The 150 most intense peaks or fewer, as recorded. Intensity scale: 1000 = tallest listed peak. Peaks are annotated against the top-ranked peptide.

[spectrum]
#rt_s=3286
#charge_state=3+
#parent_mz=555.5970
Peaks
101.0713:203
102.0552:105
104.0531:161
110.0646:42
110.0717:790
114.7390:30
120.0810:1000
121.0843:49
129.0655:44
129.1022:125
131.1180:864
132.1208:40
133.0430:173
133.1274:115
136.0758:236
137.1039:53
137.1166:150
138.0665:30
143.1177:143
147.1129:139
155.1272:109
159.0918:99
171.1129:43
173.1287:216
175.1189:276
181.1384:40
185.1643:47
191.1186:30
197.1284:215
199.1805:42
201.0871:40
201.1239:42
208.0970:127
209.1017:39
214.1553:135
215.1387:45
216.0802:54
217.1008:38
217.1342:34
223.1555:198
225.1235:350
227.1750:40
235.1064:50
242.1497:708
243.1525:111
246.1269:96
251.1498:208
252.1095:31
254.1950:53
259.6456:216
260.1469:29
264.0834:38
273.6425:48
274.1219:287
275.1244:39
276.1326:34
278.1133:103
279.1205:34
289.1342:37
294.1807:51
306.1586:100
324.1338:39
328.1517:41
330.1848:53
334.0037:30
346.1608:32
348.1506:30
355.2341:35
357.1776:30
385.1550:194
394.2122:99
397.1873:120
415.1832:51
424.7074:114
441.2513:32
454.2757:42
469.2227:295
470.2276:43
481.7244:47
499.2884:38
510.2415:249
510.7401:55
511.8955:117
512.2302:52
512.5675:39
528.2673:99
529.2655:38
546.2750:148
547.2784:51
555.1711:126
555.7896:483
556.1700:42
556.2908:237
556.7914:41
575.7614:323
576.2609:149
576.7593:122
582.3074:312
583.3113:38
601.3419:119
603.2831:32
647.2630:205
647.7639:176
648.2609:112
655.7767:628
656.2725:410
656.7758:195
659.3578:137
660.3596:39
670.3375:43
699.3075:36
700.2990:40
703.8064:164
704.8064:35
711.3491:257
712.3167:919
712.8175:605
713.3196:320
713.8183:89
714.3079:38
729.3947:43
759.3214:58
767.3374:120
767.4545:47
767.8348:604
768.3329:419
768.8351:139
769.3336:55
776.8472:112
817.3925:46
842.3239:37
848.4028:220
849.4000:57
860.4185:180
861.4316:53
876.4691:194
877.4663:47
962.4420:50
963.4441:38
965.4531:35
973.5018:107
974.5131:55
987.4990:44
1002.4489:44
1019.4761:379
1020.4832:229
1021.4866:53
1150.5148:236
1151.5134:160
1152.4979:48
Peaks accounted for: 175.1189 [y1], 306.1586 [y2], 469.2227 [y3], 582.3074 [y4], 711.3491 [y5], 848.4028 [y6], 424.7074 [y6++], 962.4420 [y7], 481.7244 [y7++], 1019.4761 [y8], 510.2415 [y8++], 1150.5148 [y9], 575.7614 [y9++], 655.7767 [y10++], 712.3167 [y11++], 242.1497 [b2], 355.2341 [b3], 289.1342 [y2-NH3], 1002.4489 [y8-NH3], 647.2630 [y10-NH3++], 703.8064 [y11-NH3++], 767.3374 [y12-H2O++], 767.8348 [y12-NH3++], 225.1235 [b2-NH3], 214.1553 [a2], 246.1269 [int(LC[+57.0215]-CO)], 252.1095 [int(NH)], 274.1219 [int(LC[+57.0215])], 101.0713 [immonium Q], 102.0552 [immonium E], 104.0531 [immonium M], 110.0717 [immonium H], 133.0430 [immonium C(cam)], 136.0758 [immonium Y], 243.1525 [b2 isotope], 275.1244 [int(LC[+57.0215]) isotope], 470.2276 [y3 isotope], 510.7401 [y8++ isotope], 576.2609 [y9++ isotope], 576.7593 [y9++ 2nd isotope], 583.3113 [y4 isotope], 647.7639 [y10-NH3++ isotope], 648.2609 [y10-NH3++ 2nd isotope], 656.2725 [y10++ isotope], 656.7758 [y10++ 2nd isotope], 712.8175 [y11++ isotope], 713.3196 [y11++ 2nd isotope], 713.8183 [y11++ 3rd isotope], 768.3329 [y12-NH3++ isotope], 768.8351 [y12-NH3++ 2nd isotope], 769.3336 [y12-NH3++ 3rd isotope], 849.4000 [y6 isotope], 963.4441 [y7 isotope], 1020.4832 [y8 isotope], 1021.4866 [y8 2nd isotope], 1151.5134 [y9 isotope]
Candidate: LQLC[+57.0215]MGNHELYMR
ID confidence: 99%
Modifications: carbamidomethylation on C4 | Theoretical neutral mass: 1663.7633 Da | Precursor error: +3.5 ppm | Protein match: Ezrin (EZR, P15311) | Residues: 281-293 | Species: Homo sapiens | Observed mass: 1663.769 Da | Order not fixed by the main ion series: L1-Q2

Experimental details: Source species: Homo sapiens. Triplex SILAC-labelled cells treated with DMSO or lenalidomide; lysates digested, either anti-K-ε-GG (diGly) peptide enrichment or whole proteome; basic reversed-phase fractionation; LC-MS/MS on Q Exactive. Conditions of this sample: extract: diGly (K-epsilon-GG) ubiquitin remnant enrichment; method: triplex SILAC (light/medium/heavy), basic reversed-phase fractionation, Q Exactive; silac mix: light DMSO, medium lenalidomide 1 uM, heavy lenalidomide 10 uM; fraction: 4. Ion dissociation was performed by HCD.